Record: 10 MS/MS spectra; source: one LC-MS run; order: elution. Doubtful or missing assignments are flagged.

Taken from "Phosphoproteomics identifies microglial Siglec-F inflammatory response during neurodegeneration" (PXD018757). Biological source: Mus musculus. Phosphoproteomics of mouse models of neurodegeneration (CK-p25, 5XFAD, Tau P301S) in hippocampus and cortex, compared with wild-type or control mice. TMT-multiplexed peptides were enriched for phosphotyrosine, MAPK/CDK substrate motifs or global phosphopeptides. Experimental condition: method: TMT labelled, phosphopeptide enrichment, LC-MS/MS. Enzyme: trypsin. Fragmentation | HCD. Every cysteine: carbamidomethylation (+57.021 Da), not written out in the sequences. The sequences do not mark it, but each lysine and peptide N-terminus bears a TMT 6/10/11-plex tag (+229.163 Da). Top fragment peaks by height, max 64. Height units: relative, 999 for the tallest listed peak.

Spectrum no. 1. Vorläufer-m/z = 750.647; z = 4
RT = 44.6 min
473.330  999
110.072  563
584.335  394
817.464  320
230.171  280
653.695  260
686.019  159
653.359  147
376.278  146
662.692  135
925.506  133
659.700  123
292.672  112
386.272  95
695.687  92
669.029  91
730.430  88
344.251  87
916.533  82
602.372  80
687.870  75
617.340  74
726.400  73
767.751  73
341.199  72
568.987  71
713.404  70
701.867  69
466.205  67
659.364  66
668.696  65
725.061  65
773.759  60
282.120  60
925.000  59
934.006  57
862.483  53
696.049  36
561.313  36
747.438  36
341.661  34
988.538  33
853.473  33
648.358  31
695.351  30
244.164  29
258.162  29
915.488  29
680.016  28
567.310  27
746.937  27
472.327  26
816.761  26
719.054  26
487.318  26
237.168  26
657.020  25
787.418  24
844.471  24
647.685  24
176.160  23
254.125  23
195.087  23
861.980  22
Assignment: RES[+79.9663]PPAGQKTPDSGHVSQEPK
Assignment confidence: confident
Other possibilities: none in contention
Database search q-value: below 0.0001 | Organism: Mus musculus | Neutral mass: 2998.559 Da
Peaks accounted for:
* 110.072 = imm H
* 195.087 = int GH
* 230.171 = intact tag
* 237.168 = y2^2
* 258.162 = b2^2
* 282.120 = int SGH
* 292.672 = b3-98^2
* 341.199 = b4-98^2
* 341.661 = b3^2
* 376.278 = y1
* 386.272 = b1
* 473.330 = y2
* 487.318 = a2
* 584.335 = b3-98
* 602.372 = y3
* 695.351 = b15^3
* 713.404 = y4-17
* 730.430 = y4
* 746.937 = b10-98^2
* 747.438 = b10-98^2 isotope
* 787.418 = b10-17^2
* 817.464 = y5
* 916.533 = y6
* 925.000 = b14-98^2

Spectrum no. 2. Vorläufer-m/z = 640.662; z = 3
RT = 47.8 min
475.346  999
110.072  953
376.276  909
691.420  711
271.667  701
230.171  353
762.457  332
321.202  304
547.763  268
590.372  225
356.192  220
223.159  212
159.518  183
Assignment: RSS[+79.9663]VGSM[+15.9949]GAATDVK
Assignment confidence: possible
Other possibilities: RS[+79.9663]SVGSM[+15.9949]GAATDVK, unlikely
The site of the modification is ambiguous.
Organism: Mus musculus | Neutral mass: 1918.964 Da
Peaks accounted for (top candidate):
* 230.171 = intact tag
* 271.667 = b3-98^2
* 321.202 = b4-98^2
* 376.276 = y1
* 475.346 = y2
* 590.372 = y3
* 691.420 = y4
* 762.457 = y5

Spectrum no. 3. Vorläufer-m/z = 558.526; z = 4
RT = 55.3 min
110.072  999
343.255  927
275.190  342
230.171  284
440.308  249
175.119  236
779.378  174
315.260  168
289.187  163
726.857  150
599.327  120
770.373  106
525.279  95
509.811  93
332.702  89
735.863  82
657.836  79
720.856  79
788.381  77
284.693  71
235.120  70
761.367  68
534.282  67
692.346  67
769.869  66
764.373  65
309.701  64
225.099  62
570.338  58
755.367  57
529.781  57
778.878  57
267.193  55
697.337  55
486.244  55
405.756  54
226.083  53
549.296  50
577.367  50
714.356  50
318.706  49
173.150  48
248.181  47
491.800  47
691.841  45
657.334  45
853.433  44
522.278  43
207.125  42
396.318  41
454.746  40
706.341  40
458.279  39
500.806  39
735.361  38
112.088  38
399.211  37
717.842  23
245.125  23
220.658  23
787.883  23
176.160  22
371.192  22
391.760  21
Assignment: IPHSSS[+79.9663]SENIRDLSHSR
Assignment confidence: likely
Other possibilities: IPHSS[+79.9663]SSENIRDLSHSR, unlikely; IPHSSSS[+79.9663]ENIRDLSHSR, unlikely
The site of the modification is ambiguous.
Organism: Mus musculus | Neutral mass: 2230.075 Da
Peaks accounted for (top candidate):
* 110.072 = imm H
* 112.088 = imm R-17
* 175.119 = y1
* 207.125 = int PH-28
* 225.099 = int HS
* 230.171 = intact tag
* 235.120 = int PH
* 245.125 = y2-17
* 289.187 = b3^2
* 315.260 = a1
* 332.702 = b4^2
* 343.255 = b1
* 399.211 = y3
* 440.308 = b2
* 486.244 = y4
* 549.296 = y9^2
* 577.367 = b3
* 599.327 = y5
* 657.334 = y11^2
* 691.841 = y12-98^2
* 692.346 = y12-98^2 isotope
* 714.356 = y6
* 735.361 = y13-98^2
* 778.878 = y14-98^2
* 853.433 = y7-17

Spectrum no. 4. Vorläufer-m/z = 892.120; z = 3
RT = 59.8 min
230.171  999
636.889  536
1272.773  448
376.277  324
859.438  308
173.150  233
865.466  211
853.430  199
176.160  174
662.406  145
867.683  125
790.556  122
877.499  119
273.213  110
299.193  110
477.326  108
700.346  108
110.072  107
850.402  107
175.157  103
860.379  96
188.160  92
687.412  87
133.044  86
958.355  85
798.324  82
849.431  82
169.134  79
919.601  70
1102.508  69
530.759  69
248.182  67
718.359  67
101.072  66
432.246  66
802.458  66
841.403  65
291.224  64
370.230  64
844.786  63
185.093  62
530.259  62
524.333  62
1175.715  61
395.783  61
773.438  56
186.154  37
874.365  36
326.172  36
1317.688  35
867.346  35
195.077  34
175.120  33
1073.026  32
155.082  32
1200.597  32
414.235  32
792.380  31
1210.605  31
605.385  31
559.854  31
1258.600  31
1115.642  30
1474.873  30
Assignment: S[+79.9663]ASQDCIETTPGAQEGKK
Assignment confidence: probable
Other possibilities: SAS[+79.9663]QDCIETTPGAQEGKK, unlikely
The site of the modification is ambiguous.
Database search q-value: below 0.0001 | Organism: Mus musculus | Neutral mass: 2673.338 Da
Peaks accounted for (top candidate):
* 101.072 = imm Q
* 133.044 = imm C(cam)
* 230.171 = intact tag
* 370.230 = b2-98
* 376.277 = y1
* 395.783 = y3^2
* 524.333 = y5^2
* 559.854 = y6^2
* 636.889 = y8^2
* 687.412 = y9^2
* 700.346 = b5-98
* 790.556 = y3
* 798.324 = b5
* 802.458 = y11^2
* 860.379 = b6-98
* 919.601 = y4
* 958.355 = b6
* 1102.508 = b8-98
* 1175.715 = y7
* 1272.773 = y8
* 1474.873 = y10

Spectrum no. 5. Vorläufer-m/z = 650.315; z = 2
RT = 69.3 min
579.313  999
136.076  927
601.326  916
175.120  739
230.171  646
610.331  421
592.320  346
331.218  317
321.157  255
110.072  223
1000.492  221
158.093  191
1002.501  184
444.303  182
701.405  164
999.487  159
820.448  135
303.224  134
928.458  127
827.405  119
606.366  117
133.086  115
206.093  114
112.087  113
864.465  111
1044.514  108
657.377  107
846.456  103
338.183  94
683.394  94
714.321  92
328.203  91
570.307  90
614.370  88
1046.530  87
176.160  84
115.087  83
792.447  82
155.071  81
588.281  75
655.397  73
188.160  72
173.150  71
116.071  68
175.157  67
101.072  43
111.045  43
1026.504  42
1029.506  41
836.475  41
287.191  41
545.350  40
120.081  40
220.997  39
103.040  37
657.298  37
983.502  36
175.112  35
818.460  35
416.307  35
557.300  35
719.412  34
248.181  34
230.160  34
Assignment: TITS[+79.9663]SYYR
Assignment confidence: probable
Other possibilities: none in contention
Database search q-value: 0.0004 | Neutral mass: 1298.615 Da
Peaks accounted for:
* 112.087 = imm R-17
* 136.076 = imm Y
* 158.093 = y1-17
* 175.120 = y1
* 230.171 = intact tag
* 303.224 = a1
* 321.157 = y2-17
* 331.218 = b1
* 338.183 = y2
* 416.307 = a2
* 444.303 = b2
* 545.350 = b3
* 588.281 = y4
* 601.326 = p-98^2
* 614.370 = b4-98
* 657.298 = y5-98
* 701.405 = b5-98
* 864.465 = b6-98

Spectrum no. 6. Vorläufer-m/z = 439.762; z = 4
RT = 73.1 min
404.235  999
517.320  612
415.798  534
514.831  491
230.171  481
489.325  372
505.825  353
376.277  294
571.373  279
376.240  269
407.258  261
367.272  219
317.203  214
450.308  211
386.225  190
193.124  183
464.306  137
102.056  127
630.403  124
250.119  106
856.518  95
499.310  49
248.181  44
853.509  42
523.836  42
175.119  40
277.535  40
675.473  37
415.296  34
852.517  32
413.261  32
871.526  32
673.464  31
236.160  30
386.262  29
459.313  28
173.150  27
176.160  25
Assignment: SSILES[+79.9663]PKK
Assignment confidence: confident
Other possibilities: none in contention
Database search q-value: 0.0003 | Organism: Mus musculus | Neutral mass: 1755.019 Da
Peaks accounted for:
* 102.056 = imm E
* 230.171 = intact tag
* 277.535 = y3^3
* 317.203 = b1
* 367.272 = y2^2
* 376.240 = a2
* 376.277 = y1
* 386.225 = b2-18
* 404.235 = b2
* 415.798 = y3^2
* 450.308 = y4-98^2
* 489.325 = a3
* 499.310 = b3-18
* 514.831 = y5-98^2
* 517.320 = b3
* 571.373 = y6-98^2
* 630.403 = b4

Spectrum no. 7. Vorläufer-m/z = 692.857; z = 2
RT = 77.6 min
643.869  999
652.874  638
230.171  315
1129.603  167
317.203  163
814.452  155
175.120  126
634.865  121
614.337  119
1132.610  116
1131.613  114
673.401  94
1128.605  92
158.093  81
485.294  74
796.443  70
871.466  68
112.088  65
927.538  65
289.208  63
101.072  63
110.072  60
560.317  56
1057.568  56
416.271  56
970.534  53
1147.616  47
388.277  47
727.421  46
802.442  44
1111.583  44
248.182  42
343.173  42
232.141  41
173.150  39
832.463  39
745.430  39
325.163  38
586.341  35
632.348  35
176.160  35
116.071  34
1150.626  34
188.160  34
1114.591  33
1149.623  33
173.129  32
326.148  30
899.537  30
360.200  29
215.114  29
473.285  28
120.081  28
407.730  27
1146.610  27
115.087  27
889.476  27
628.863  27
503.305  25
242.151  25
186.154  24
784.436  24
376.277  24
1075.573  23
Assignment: SVS[+79.9663]ELSLQGR
Assignment confidence: confident
Other possibilities: none in contention
Organism: Mus musculus | Neutral mass: 1383.699 Da
Peaks accounted for:
* 101.072 = imm Q
* 112.088 = imm R-17
* 158.093 = y1-17
* 175.120 = y1
* 215.114 = y2-17
* 230.171 = intact tag
* 232.141 = y2
* 242.151 = int LQ
* 289.208 = a1
* 317.203 = b1
* 343.173 = y3-17
* 360.200 = y3
* 388.277 = a2
* 416.271 = b2
* 473.285 = y4
* 485.294 = b3-98
* 560.317 = y5
* 614.337 = b4-98
* 643.869 = p-98^2
* 673.401 = y6
* 727.421 = b5-98
* 784.436 = y7-18
* 802.442 = y7
* 814.452 = b6-98
* 871.466 = y8-98
* 927.538 = b7-98
* 970.534 = y9-98

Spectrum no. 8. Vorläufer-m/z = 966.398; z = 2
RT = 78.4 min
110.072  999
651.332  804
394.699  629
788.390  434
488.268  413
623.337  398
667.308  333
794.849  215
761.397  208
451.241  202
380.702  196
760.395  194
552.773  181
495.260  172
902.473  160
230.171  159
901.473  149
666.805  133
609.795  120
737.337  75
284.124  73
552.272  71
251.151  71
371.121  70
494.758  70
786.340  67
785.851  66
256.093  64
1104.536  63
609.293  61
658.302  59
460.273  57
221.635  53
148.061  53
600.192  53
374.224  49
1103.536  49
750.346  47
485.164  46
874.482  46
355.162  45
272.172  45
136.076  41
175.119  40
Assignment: GSNYHLSDNDAS[+79.9663]DVE
Assignment confidence: confident
Other possibilities: none in contention
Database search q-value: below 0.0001 | Organism: Mus musculus | Neutral mass: 1930.781 Da
Peaks accounted for:
* 110.072 = imm H
* 136.076 = imm Y
* 148.061 = y1
* 230.171 = intact tag
* 251.151 = int HL
* 374.224 = b2
* 460.273 = a3
* 488.268 = b3
* 494.758 = b7^2
* 552.272 = b8^2
* 600.192 = y5
* 609.293 = b9^2
* 623.337 = a4
* 651.332 = b4
* 666.805 = b10^2
* 760.395 = a5
* 788.390 = b5
* 901.473 = b6
* 902.473 = b6 isotope
* 1103.536 = b8
* 1104.536 = b8 isotope

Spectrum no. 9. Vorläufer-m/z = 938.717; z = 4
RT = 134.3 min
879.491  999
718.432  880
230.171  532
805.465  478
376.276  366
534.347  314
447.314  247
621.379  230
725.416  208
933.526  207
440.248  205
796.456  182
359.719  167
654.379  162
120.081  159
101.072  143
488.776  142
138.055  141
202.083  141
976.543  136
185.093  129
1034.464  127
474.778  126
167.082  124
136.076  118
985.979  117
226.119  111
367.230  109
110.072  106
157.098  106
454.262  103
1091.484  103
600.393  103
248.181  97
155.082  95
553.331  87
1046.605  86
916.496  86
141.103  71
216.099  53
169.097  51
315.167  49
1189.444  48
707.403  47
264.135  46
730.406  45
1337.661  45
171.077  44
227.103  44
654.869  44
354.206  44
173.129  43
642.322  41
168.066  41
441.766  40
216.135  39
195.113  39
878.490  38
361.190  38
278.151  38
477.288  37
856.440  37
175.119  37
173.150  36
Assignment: HSVTAAT[+79.9663]PPPS[+79.9663]PTSGESGDLLSNLLQSPSSAK
Assignment confidence: likely
Other possibilities: HSVTAAT[+79.9663]PPPSPTSGES[+79.9663]GDLLSNLLQSPSSAK, unlikely; HSVTAAT[+79.9663]PPPSPTS[+79.9663]GESGDLLSNLLQSPSSAK, unlikely; HSVTAAT[+79.9663]PPPSPT[+79.9663]SGESGDLLSNLLQSPSSAK, unlikely
The site of the modification is ambiguous.
Organism: Mus musculus | Neutral mass: 3750.839 Da
Peaks accounted for (top candidate):
* 101.072 = imm Q
* 110.072 = imm H
* 157.098 = int SP-28
* 167.082 = int SP-18
* 185.093 = int SP
* 195.113 = int PP
* 202.083 = int SN
* 216.099 = int QS
* 230.171 = intact tag
* 315.167 = int LSN
* 354.206 = b5-18^2
* 359.719 = y5^2
* 367.230 = b1
* 376.276 = y1
* 440.248 = b7-98^2
* 447.314 = y2
* 454.262 = b2
* 488.776 = b8-98^2
* 534.347 = y3
* 553.331 = b3
* 621.379 = y4
* 654.379 = b4
* 707.403 = b5-18
* 718.432 = y5
* 725.416 = b5
* 796.456 = b6
* 805.465 = y6
* 879.491 = b7-98
* 916.496 = y7-17
* 933.526 = y7
* 976.543 = b8-98
* 1034.464 = b19-98^2
* 1046.605 = y8
* 1337.661 = b11-98

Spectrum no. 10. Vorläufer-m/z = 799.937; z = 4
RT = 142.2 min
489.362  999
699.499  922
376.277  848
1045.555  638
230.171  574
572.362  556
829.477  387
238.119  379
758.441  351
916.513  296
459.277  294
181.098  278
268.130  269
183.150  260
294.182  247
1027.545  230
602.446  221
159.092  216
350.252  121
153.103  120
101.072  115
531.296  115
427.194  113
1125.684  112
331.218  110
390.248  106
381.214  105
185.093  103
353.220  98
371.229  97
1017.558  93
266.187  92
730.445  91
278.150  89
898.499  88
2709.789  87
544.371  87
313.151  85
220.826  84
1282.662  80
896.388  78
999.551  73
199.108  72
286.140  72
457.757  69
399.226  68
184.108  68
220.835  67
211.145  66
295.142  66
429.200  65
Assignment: TQLWASEPGT[+79.9663]PPVPTSLPSQNPILK
Assignment confidence: likely
Other possibilities: TQLWASEPGTPPVPTS[+79.9663]LPSQNPILK, unlikely; TQLWASEPGTPPVPT[+79.9663]SLPSQNPILK, unlikely
The site of the modification is ambiguous.
Organism: Mus musculus | Neutral mass: 3195.719 Da
Peaks accounted for (top candidate):
* 101.072 = imm Q
* 159.092 = imm W
* 181.098 = int PT-18
* 183.150 = int LP-28
* 185.093 = int PS
* 199.108 = int PT
* 211.145 = int LP
* 230.171 = intact tag
* 268.130 = int PTS-18
* 286.140 = int PTS
* 294.182 = int PPV
* 295.142 = int PSQ-18
* 313.151 = int PSQ
* 331.218 = b1
* 350.252 = y4^2
* 376.277 = y1
* 399.226 = int PTSL
* 427.194 = int PSQN
* 459.277 = b2
* 489.362 = y2
* 544.371 = a3
* 572.362 = b3
* 602.446 = y3
* 699.499 = y4
* 730.445 = a4
* 758.441 = b4
* 829.477 = b5
* 898.499 = b6-18
* 916.513 = b6
* 999.551 = y16^2
* 1017.558 = a7
* 1027.545 = b7-18
* 1045.555 = b7
* 1125.684 = y8
* 1282.662 = b10-98